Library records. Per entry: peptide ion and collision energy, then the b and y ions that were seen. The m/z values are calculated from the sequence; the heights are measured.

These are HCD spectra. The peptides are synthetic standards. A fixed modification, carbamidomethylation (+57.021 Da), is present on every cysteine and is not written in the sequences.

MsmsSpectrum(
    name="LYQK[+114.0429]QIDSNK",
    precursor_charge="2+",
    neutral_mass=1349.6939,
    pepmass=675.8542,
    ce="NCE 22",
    mz_array=[147.113, 261.156, 277.155, 348.188, 405.213, 463.215, 537.781, 576.299, 619.312, 647.351, 704.357, 775.410, 888.494, 946.495, 1003.521, 1074.554, 1090.553, 1204.596],
    intensity_array=[0.130, 0.110, 0.230, 0.420, 0.170, 0.450, 1.000, 0.240, 0.670, 0.460, 0.350, 0.180, 0.380, 0.440, 0.300, 0.530, 0.070, 0.090],
    ion=["y1", "y2", "b2", "y3", "b3", "y4", "y8++", "y5", "y9++", "b4", "y6", "b5", "b6", "y7", "b7", "y8", "b8", "b9"]
)

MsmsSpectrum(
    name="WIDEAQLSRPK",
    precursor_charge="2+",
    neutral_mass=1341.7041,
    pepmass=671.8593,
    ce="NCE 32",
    mz_array=[147.113, 244.166, 300.171, 400.267, 415.198, 464.764, 487.299, 522.278, 544.240, 578.820, 600.383, 615.277, 728.441, 743.336, 799.478, 928.521, 1043.548, 1099.553, 1156.632],
    intensity_array=[0.030, 0.150, 0.190, 0.070, 0.100, 0.030, 0.240, 0.120, 0.040, 0.100, 0.240, 0.030, 0.260, 0.020, 0.330, 0.230, 1.000, 0.070, 0.150],
    ion=["y1", "y2", "b2", "y3", "b3", "y8++", "y4", "y9++", "b4", "y10++", "y5", "b5", "y6", "b6", "y7", "y8", "y9", "b9", "y10"]
)

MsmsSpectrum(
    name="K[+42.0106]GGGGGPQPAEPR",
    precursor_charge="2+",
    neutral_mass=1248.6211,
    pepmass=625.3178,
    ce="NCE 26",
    mz_array=[175.119, 228.134, 272.172, 285.156, 342.177, 397.711, 399.199, 401.214, 456.220, 472.251, 483.244, 511.754, 540.265, 569.304, 681.331, 697.363, 778.384, 794.416, 849.421, 851.437, 908.458, 965.480, 978.464, 1022.501, 1079.523],
    intensity_array=[0.010, 0.130, 0.750, 0.130, 0.100, 0.010, 0.080, 0.160, 0.140, 0.050, 0.010, 0.050, 0.020, 1.000, 0.460, 0.020, 0.020, 0.290, 0.100, 0.200, 0.160, 0.110, 0.420, 0.250, 0.230],
    ion=["y1", "b2", "y2", "b3", "b4", "y7++", "b5", "y3", "b6", "y4", "y10++", "y11++", "y12++", "y5", "b8", "y6", "b9", "y7", "b10", "y8", "y9", "y10", "b11", "y11", "y12"]
)

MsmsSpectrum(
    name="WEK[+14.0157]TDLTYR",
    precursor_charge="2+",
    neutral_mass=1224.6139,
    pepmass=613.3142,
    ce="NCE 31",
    mz_array=[175.119, 316.129, 439.230, 455.753, 520.275, 552.314, 667.341, 674.314, 768.389, 888.446, 910.499, 1039.542],
    intensity_array=[0.290, 0.070, 0.070, 1.000, 0.720, 0.520, 0.210, 0.300, 0.740, 0.060, 0.590, 0.170],
    ion=["y1", "b2", "y3", "y7++", "y8++", "y4", "y5", "b5", "y6", "b7", "y7", "y8"]
)

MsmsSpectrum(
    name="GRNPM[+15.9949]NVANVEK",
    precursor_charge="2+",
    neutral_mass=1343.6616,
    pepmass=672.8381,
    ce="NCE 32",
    mz_array=[147.113, 214.130, 276.155, 328.173, 375.224, 393.190, 428.708, 485.730, 489.267, 509.255, 535.264, 560.304, 572.261, 599.785, 686.304, 773.415, 785.372, 856.409, 970.452, 1017.503, 1069.521, 1131.546, 1198.563],
    intensity_array=[0.850, 0.210, 1.000, 0.350, 0.500, 0.260, 0.260, 0.470, 0.320, 0.130, 0.580, 0.490, 0.160, 0.080, 0.160, 0.080, 0.380, 0.610, 0.880, 0.160, 0.530, 0.070, 0.510],
    ion=["y1", "b2", "y2", "b3", "y3", "b7++", "b8++", "b9++", "y4", "y9++", "b10++", "y5", "b5", "b11++", "b6", "y7", "b7", "b8", "b9", "y9", "b10", "y10", "b11"]
)

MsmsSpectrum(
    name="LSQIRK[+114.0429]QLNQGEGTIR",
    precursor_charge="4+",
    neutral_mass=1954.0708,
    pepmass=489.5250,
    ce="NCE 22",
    mz_array=[175.119, 195.129, 201.123, 223.640, 288.203, 316.672, 329.182, 380.701, 389.251, 399.235, 437.723, 441.921, 446.272, 460.928, 484.785, 503.943, 505.278, 522.950, 541.327, 542.973, 558.294, 575.315, 585.659, 598.349, 614.670, 632.336, 662.378, 679.363, 690.889, 755.410, 760.395, 783.921, 874.438, 968.564],
    intensity_array=[0.060, 0.020, 0.150, 0.050, 0.090, 0.030, 0.040, 0.030, 0.090, 0.070, 0.020, 0.130, 1.000, 0.140, 0.060, 0.180, 0.020, 0.020, 0.040, 0.050, 0.030, 0.350, 0.340, 0.140, 0.890, 0.490, 0.120, 0.020, 0.210, 0.040, 0.070, 0.020, 0.020, 0.010],
    ion=["y1", "y3++", "b2", "y4++", "y2", "y6++", "b3", "y7++", "y3", "b9+++", "y8++", "b10+++", "y4", "b11+++", "b7++", "b12+++", "y12+++", "b13+++", "b8++", "y13+++", "y10++", "y5", "y14+++", "b9++", "y15+++", "y6", "b10++", "y11++", "b11++", "b12++", "y7", "b13++", "y8", "b7"]
)

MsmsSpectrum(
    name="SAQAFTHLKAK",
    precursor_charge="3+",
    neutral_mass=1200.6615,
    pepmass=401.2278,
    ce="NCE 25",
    mz_array=[147.113, 159.076, 218.150, 287.135, 298.698, 346.245, 349.221, 422.756, 458.274, 459.329, 522.303, 557.822, 596.388, 697.436, 844.504, 915.541],
    intensity_array=[0.104, 0.646, 0.146, 0.062, 0.083, 0.104, 0.146, 0.229, 1.000, 0.125, 0.708, 0.312, 0.146, 0.188, 0.167, 0.083],
    ion=["y1", "b2", "y2", "b3", "y5++", "y3", "y6++", "y7++", "y8++", "y4", "y9++", "y10++", "y5", "y6", "y7", "y8"]
)

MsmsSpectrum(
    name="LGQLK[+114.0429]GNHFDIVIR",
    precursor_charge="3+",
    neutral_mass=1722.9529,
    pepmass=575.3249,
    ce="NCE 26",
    mz_array=[171.113, 175.119, 288.203, 299.171, 387.271, 412.255, 450.259, 481.762, 500.355, 507.280, 535.791, 555.296, 612.810, 615.382, 654.393, 656.860, 669.352, 711.415, 713.402, 718.886, 762.451, 777.431, 805.942, 825.458, 899.510, 1070.574],
    intensity_array=[0.120, 0.060, 0.030, 0.300, 0.030, 0.050, 0.100, 0.120, 0.100, 0.070, 0.480, 0.060, 0.040, 0.220, 0.130, 0.770, 0.030, 0.020, 0.780, 0.040, 0.170, 0.270, 1.000, 0.030, 0.030, 0.050],
    ion=["b2", "y1", "y2", "b3", "y3", "b4", "y7++", "b8++", "y4", "y8++", "y9++", "b9++", "b10++", "y5", "b5", "y10++", "b11++", "b6", "y11++", "b12++", "y6", "y12++", "y13++", "b7", "y7", "y9"]
)

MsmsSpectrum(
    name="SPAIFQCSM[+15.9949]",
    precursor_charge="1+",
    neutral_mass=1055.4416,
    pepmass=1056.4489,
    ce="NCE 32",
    mz_array=[166.053, 185.092, 253.085, 256.129, 369.213, 413.116, 516.282, 541.174, 644.340, 688.243, 804.371, 969.417],
    intensity_array=[0.170, 0.170, 0.210, 1.000, 0.400, 0.430, 0.190, 0.080, 0.100, 0.080, 0.050, 0.030],
    ion=["y1", "b2", "y2", "b3", "b4", "y3", "b5", "y4", "b6", "y5", "b7", "y8"]
)

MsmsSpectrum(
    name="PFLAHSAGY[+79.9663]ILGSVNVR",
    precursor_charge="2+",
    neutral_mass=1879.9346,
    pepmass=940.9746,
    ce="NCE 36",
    mz_array=[175.119, 245.128, 274.187, 358.213, 388.230, 429.250, 566.309, 574.331, 631.352, 653.341, 726.853, 744.436, 857.520, 1100.550, 1157.571, 1228.609, 1315.641, 1452.699],
    intensity_array=[0.510, 1.000, 0.100, 0.650, 0.090, 0.240, 0.140, 0.230, 0.420, 0.090, 0.250, 0.330, 0.270, 0.110, 0.390, 0.640, 0.880, 0.240],
    ion=["y1", "b2", "y2", "b3", "y3", "b4", "b5", "y5", "y6", "b6", "y13++", "y7", "y8", "y9", "y10", "y11", "y12", "y13"]
)